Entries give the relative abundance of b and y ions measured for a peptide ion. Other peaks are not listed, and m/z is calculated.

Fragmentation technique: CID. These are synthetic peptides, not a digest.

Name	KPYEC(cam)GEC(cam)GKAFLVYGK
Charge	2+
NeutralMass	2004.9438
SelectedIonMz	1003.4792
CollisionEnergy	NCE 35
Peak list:
'367.20': 17 [y3];
'389.22': 4 [b3];
'466.27': 6 [y4];
'491.79': 1 [y9++];
'518.26': 5 [b4];
'541.21': 1 [b9++];
'579.35': 6 [y5];
'605.26': 2 [b10++];
'636.33': 2 [y11++];
'640.77': 2 [b11++];
'678.29': 4 [b5];
'714.31': 4 [b12++];
'726.42': 11 [y6];
'735.31': 4 [b6];
'744.85': 5 [y13++];
'770.85': 7 [b13++];
'797.46': 12 [y7];
'809.37': 10 [y14++];
'820.38': 14 [b14++];
'864.36': 16 [b7];
'890.91': 25 [y15++];
'901.92': 30 [b15++];
'925.55': 2 [y8];
'930.43': 24 [b16++];
'939.43': 100 [y16++];
'982.57': 12 [y9];
'1024.39': 7 [b8];
'1081.41': 4 [b9];
'1142.60': 12 [y10];
'1209.50': 16 [b10];
'1271.65': 2 [y11];
'1280.54': 8 [b11];
'1328.67': 12 [y12];
'1427.61': 10 [b12];
'1488.70': 12 [y13];
'1540.69': 19 [b13];
'1617.74': 14 [y14];
'1639.76': 38 [b14];
'1780.80': 5 [y15];
'1802.82': 2 [b15];
'1859.85': 1 [b16];
'1877.86': 1 [y16]

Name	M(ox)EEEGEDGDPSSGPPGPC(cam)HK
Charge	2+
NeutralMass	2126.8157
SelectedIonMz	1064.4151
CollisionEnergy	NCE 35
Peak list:
'406.13': 3 [b3];
'444.20': 1 [y3];
'512.24': 1 [y10++];
'535.17': 6 [b4];
'541.26': 2 [y4];
'592.19': 1 [b5];
'598.28': 3 [y5];
'618.28': 1 [y12++];
'646.79': 1 [y13++];
'695.33': 5 [y6];
'704.30': 2 [y14++];
'721.23': 6 [b6];
'768.82': 1 [y15++];
'792.38': 15 [y7];
'836.26': 16 [b7];
'849.40': 13 [y8];
'861.85': 2 [y17++];
'893.28': 2 [b8];
'936.44': 5 [y9];
'991.36': 12 [b19++];
'1008.31': 49 [b9];
'1023.47': 9 [y10];
'1105.36': 1 [b10];
'1120.52': 100 [y11];
'1192.39': 2 [b11];
'1235.55': 1 [y12];
'1279.43': 2 [b12];
'1292.57': 18 [y13];
'1336.45': 2 [b13];
'1407.60': 4 [y14];
'1433.50': 1 [b14];
'1530.55': 1 [b15];
'1536.64': 1 [y15];
'1587.58': 1 [b16];
'1593.66': 3 [y16];
'1684.63': 1 [b17];
'1722.70': 1 [y17];
'1851.74': 1 [y18];
'1981.72': 1 [b19]

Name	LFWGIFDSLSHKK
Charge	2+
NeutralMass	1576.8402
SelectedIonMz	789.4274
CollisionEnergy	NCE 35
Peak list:
'261.16': 4 [b2];
'275.21': 3 [y2];
'350.21': 1 [y6++];
'412.27': 4 [y3];
'447.24': 3 [b3];
'481.26': 2 [y8++];
'499.30': 10 [y4];
'504.26': 27 [b4];
'537.80': 4 [y9++];
'566.31': 9 [y10++];
'612.38': 4 [y5];
'617.34': 15 [b5];
'652.33': 3 [b11++];
'659.35': 100 [y11++];
'699.41': 43 [y6];
'716.37': 8 [b12++];
'732.89': 13 [y12++];
'764.41': 7 [b6];
'814.44': 19 [y7];
'879.44': 12 [b7];
'961.51': 69 [y8];
'966.47': 2 [b8];
'1074.59': 14 [y9];
'1079.56': 2 [b9];
'1131.62': 40 [y10];
'1166.59': 1 [b10];
'1303.65': 5 [b11];
'1317.69': 16 [y11];
'1431.74': 8 [b12];
'1464.76': 1 [y12]

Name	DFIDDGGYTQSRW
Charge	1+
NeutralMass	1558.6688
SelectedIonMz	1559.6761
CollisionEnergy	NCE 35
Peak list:
'448.23': 1 [y3];
'576.29': 1 [y4];
'606.24': 1 [b5];
'663.26': 1 [b6];
'677.34': 1 [y5];
'720.28': 1 [b7];
'840.40': 1 [y6];
'883.35': 4 [b8];
'897.42': 1 [y7];
'954.44': 100 [y8];
'984.39': 1 [b9];
'1069.47': 47 [y9];
'1184.50': 2 [y10];
'1297.58': 1 [y11];
'1355.59': 6 [b12];
'1444.65': 63 [y12]

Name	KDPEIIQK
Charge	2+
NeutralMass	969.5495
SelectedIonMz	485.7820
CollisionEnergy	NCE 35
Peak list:
'147.11': 6 [y1];
'244.13': 17 [b2];
'251.17': 3 [y4++];
'275.17': 14 [y2];
'292.16': 3 [b5++];
'341.18': 6 [b3];
'348.70': 2 [b6++];
'364.22': 11 [y6++];
'388.26': 7 [y3];
'412.73': 10 [b7++];
'421.73': 31 [y7++];
'470.22': 52 [b4];
'501.34': 8 [y4];
'583.31': 13 [b5];
'630.38': 4 [y5];
'696.39': 16 [b6];
'727.43': 100 [y6];
'824.45': 23 [b7];
'842.46': 58 [y7]

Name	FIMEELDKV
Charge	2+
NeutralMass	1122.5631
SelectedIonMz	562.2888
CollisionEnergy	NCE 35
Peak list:
'237.65': 1 [y4++];
'246.18': 6 [y2];
'261.16': 34 [b2];
'302.17': 1 [y5++];
'361.21': 6 [y3];
'366.69': 1 [y6++];
'392.20': 6 [b3];
'432.21': 11 [y7++];
'474.29': 11 [y4];
'503.75': 66 [b8++];
'521.24': 12 [b4];
'603.33': 9 [y5];
'650.29': 11 [b5];
'732.38': 20 [y6];
'763.37': 14 [b6];
'863.42': 100 [y7];
'878.40': 24 [b7];
'976.50': 2 [y8];
'1006.49': 31 [b8]

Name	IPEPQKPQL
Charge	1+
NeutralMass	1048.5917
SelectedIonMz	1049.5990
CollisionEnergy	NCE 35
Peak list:
'340.19': 3 [b3];
'357.21': 4 [y3];
'437.24': 1 [b4];
'485.31': 10 [y4];
'565.30': 9 [b5];
'613.37': 1 [y5];
'693.39': 100 [b6];
'710.42': 66 [y6];
'790.45': 1 [b7];
'839.46': 6 [y7];
'918.50': 11 [b8];
'936.51': 16 [y8]

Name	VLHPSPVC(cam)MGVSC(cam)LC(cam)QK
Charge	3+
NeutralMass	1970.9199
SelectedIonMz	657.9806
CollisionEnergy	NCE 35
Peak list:
'213.16': 2 [b2];
'224.14': 1 [b4++];
'275.17': 5 [y2];
'316.18': 1 [b6++];
'350.22': 5 [b3];
'354.66': 3 [y5++];
'365.72': 2 [b7++];
'398.18': 22 [y6++];
'435.20': 40 [y3];
'445.73': 13 [b8++];
'447.27': 5 [b4];
'447.71': 5 [y7++];
'476.22': 13 [y8++];
'511.25': 20 [b9++];
'534.30': 2 [b5];
'539.76': 30 [b10++];
'541.74': 16 [y9++];
'548.29': 20 [y4];
'589.30': 100 [b11++];
'621.76': 18 [y10++];
'631.36': 14 [b6];
'632.81': 57 [b12++];
'671.29': 1 [y11++];
'708.32': 33 [y5];
'712.83': 27 [b13++];
'719.82': 4 [y12++];
'730.42': 7 [b7];
'763.34': 1 [y13++];
'769.37': 57 [b14++];
'795.35': 88 [y6];
'811.86': 3 [y14++];
'849.39': 17 [b15++];
'880.39': 3 [y15++];
'890.46': 12 [b8];
'894.42': 8 [y7];
'913.41': 54 [b16++];
'936.93': 1 [y16++];
'951.44': 17 [y8];
'1021.50': 7 [b9];
'1078.52': 11 [b10];
'1082.48': 9 [y9];
'1177.59': 11 [b11];
'1264.62': 2 [b12];
'1424.65': 1 [b13]

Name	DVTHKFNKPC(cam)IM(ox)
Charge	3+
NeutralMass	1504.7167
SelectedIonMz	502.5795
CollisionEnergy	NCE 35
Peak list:
'166.05': 3 [y1];
'215.10': 6 [b2];
'227.11': 1 [b4++];
'279.14': 1 [y2];
'291.16': 1 [b5++];
'316.15': 1 [b3];
'332.66': 1 [y5++];
'364.69': 1 [b6++];
'439.17': 1 [y3];
'453.21': 3 [b4];
'463.22': 2 [y7++];
'485.76': 4 [b8++];
'527.26': 4 [y8++];
'534.29': 1 [b9++];
'536.22': 5 [y4];
'581.30': 2 [b5];
'595.79': 11 [y9++];
'614.30': 8 [b10++];
'646.32': 100 [y10++];
'664.32': 2 [y5];
'670.84': 23 [b11++];
'695.85': 1 [y11++];
'728.37': 1 [b6];
'778.36': 3 [y6];
'842.42': 1 [b7];
'925.43': 3 [y7];
'970.51': 1 [b8];
'1053.52': 2 [y8];
'1067.56': 1 [b9]

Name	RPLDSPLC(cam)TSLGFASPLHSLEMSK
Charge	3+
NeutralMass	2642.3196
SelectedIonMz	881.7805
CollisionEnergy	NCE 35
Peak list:
'254.16': 1 [b2];
'285.16': 1 [b5++];
'304.16': 2 [y5++];
'333.68': 3 [b6++];
'347.68': 3 [y6++];
'365.19': 11 [y3];
'367.25': 2 [b3];
'390.22': 5 [b7++];
'416.21': 9 [y7++];
'470.24': 18 [b8++];
'472.75': 8 [y8++];
'482.27': 34 [b4];
'494.23': 8 [y4];
'520.76': 6 [b9++];
'521.27': 27 [y9++];
'564.79': 45 [y10++];
'569.30': 16 [b5];
'600.31': 11 [y11++];
'607.31': 11 [y5];
'620.82': 11 [b11++];
'649.33': 35 [b12++];
'666.36': 6 [b6];
'694.34': 31 [y6];
'702.35': 75 [y13++];
'722.87': 38 [b13++];
'758.38': 53 [b14++];
'758.90': 53 [y14++];
'779.44': 27 [b7];
'801.90': 41 [b15++];
'802.41': 41 [y15++];
'831.40': 39 [y7];
'850.43': 31 [b16++];
'906.97': 6 [b17++];
'939.47': 21 [b8];
'944.49': 9 [y8];
'975.50': 32 [b18++];
'989.49': 2 [y18++];
'1019.01': 8 [b19++];
'1038.02': 5 [y19++];
'1040.52': 17 [b9];
'1041.54': 100 [y9];
'1075.56': 12 [b20++];
'1081.53': 69 [y20++];
'1127.55': 25 [b10];
'1128.57': 88 [y10];
'1140.08': 64 [b21++];
'1195.59': 4 [y22++];
'1199.61': 63 [y11];
'1205.60': 35 [b22++];
'1240.64': 40 [b11];
'1244.12': 18 [y23++];
'1249.11': 14 [b23++];
'1297.66': 26 [b12];
'1346.68': 11 [y12];
'1403.70': 42 [y13];
'1444.73': 9 [b13];
'1515.76': 17 [b14];
'1516.78': 12 [y14];
'1602.79': 9 [b15];
'1603.81': 11 [y15];
'1704.86': 1 [y16];
'1812.93': 2 [b17]

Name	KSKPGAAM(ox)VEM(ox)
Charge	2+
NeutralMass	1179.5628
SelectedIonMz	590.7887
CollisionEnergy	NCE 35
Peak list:
'216.13': 16 [b2];
'285.17': 4 [b6++];
'295.10': 9 [y2];
'344.23': 13 [b3];
'394.16': 12 [y3];
'394.21': 12 [b8++];
'441.28': 5 [b4];
'483.23': 9 [y9++];
'498.30': 7 [b5];
'508.27': 100 [b10++];
'526.74': 73 [y10++];
'569.34': 30 [b6];
'612.24': 3 [y5];
'640.38': 8 [b7];
'683.27': 4 [y6];
'740.30': 1 [y7];
'787.41': 5 [b8];
'837.35': 69 [y8];
'886.48': 24 [b9];
'965.44': 2 [y9];
'1015.52': 50 [b10];
'1052.48': 11 [y10]

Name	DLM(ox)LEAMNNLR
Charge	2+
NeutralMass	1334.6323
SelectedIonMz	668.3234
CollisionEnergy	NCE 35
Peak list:
'229.12': 3 [b2];
'288.20': 17 [y2];
'324.17': 1 [y5++];
'376.15': 37 [b3];
'402.25': 23 [y3];
'424.21': 3 [y7++];
'489.24': 21 [b4];
'516.29': 58 [y4];
'554.27': 73 [y9++];
'610.81': 73 [y10++];
'618.28': 66 [b5];
'647.33': 100 [y5];
'689.32': 45 [b6];
'718.37': 92 [y6];
'820.36': 45 [b7];
'847.41': 70 [y7];
'934.40': 12 [b8];
'960.49': 48 [y8];
'1048.44': 13 [b9];
'1107.53': 5 [y9];
'1161.53': 27 [b10];
'1220.61': 1 [y10]

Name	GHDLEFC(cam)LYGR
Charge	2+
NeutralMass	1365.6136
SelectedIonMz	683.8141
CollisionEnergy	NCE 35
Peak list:
'195.09': 11 [b2];
'232.14': 11 [y2];
'310.11': 41 [b3];
'395.20': 35 [y3];
'408.20': 1 [y6++];
'423.20': 21 [b4];
'430.17': 1 [b7++];
'508.29': 18 [y4];
'552.24': 63 [b5];
'568.25': 3 [b9++];
'655.30': 22 [y10++];
'668.32': 45 [y5];
'699.31': 18 [b6];
'815.39': 98 [y6];
'859.34': 11 [b7];
'944.43': 69 [y7];
'972.42': 28 [b8];
'1057.51': 46 [y8];
'1135.49': 17 [b9];
'1172.54': 100 [y9];
'1192.51': 7 [b10]

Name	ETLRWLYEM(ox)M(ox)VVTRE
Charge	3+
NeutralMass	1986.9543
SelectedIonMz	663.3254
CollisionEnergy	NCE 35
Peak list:
'203.11': 1 [y3++];
'231.10': 1 [b2];
'302.18': 1 [y5++];
'304.16': 17 [y2];
'343.68': 3 [b5++];
'344.18': 2 [b3];
'375.69': 18 [y6++];
'400.23': 6 [b6++];
'405.21': 54 [y3];
'449.21': 30 [y7++];
'481.76': 7 [b7++];
'500.28': 9 [b4];
'504.28': 96 [y4];
'513.73': 21 [y8++];
'546.28': 15 [b8++];
'595.27': 100 [y9++];
'603.35': 45 [y5];
'619.80': 12 [b9++];
'651.81': 10 [y10++];
'686.36': 11 [b5];
'693.32': 18 [b10++];
'742.85': 75 [b11++];
'744.85': 20 [y11++];
'750.38': 33 [y6];
'792.38': 53 [b12++];
'799.45': 67 [b6];
'822.90': 7 [y12++];
'842.91': 23 [b13++];
'879.44': 19 [y13++];
'897.42': 15 [y7];
'920.96': 90 [b14++];
'962.51': 25 [b7];
'1026.46': 15 [y8];
'1091.55': 12 [b8];
'1189.52': 9 [y9];
'1238.59': 3 [b9];
'1302.61': 1 [y10];
'1385.62': 1 [b10];
'1484.69': 1 [b11]